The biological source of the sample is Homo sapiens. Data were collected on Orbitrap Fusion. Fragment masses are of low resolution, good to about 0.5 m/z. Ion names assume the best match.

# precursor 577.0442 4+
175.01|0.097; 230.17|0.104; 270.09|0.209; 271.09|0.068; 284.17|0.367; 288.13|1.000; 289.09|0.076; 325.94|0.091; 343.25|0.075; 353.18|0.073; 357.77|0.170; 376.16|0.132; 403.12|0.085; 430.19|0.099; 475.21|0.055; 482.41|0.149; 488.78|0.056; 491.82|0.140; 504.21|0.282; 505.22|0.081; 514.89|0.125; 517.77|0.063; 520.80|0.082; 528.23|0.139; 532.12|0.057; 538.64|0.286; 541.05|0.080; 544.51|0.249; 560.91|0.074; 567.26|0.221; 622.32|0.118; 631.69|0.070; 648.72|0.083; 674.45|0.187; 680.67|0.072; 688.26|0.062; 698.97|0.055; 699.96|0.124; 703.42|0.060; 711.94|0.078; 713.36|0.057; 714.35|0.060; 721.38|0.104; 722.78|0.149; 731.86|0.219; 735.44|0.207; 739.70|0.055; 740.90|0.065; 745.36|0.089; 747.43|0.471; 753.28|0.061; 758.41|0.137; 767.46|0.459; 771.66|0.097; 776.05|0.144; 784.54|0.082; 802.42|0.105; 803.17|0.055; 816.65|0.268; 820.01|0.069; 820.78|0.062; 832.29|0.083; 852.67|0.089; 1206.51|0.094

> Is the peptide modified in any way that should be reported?
Yes. To report: a TMT 6/10/11-plex tag on the N-terminus, oxidation on M4 and phosphorylation on S6.

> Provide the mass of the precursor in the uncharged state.
2304.148 Da [(m/z − 1.00728) × 4].

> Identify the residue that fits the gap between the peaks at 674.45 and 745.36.
The observed gap, 70.91, agrees with the residue mass of alanine (A), 71.04.

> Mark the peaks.
y1 175.01
y2 288.13
y3 403.12
y4 504.21
y6 674.45
y7 745.36
y8 832.29
b1 343.25
b2 430.19
b3 567.26
b3++ 284.17
b4 714.35
b4++ 357.77
b9++ 680.67
y2-H2O 270.09
y13-H3PO4++ 698.97
b9-H3PO4++ 631.69
b10-H3PO4++ 688.26
b11-H3PO4++ 731.86
b12-H3PO4++ 767.46
b14-H3PO4++ 852.67
y14-H3PO4++ or y13++ 747.43
y4 M+1 505.22

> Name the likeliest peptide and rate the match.
[+229.1629]-ISHM[+15.9949]PS[+79.9663]RPELSAVATDLR - high, 95%

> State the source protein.
Rho-related GTP-binding protein RhoE (RND3, P61587), residues 217 to 234.

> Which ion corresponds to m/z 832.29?
The peak at m/z 832.29 is assigned to y8, which represents the last 8 residues (SAVATDLR), charge 1+.

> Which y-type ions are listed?
y1, y2, y3, y4, y6, y7 and y8.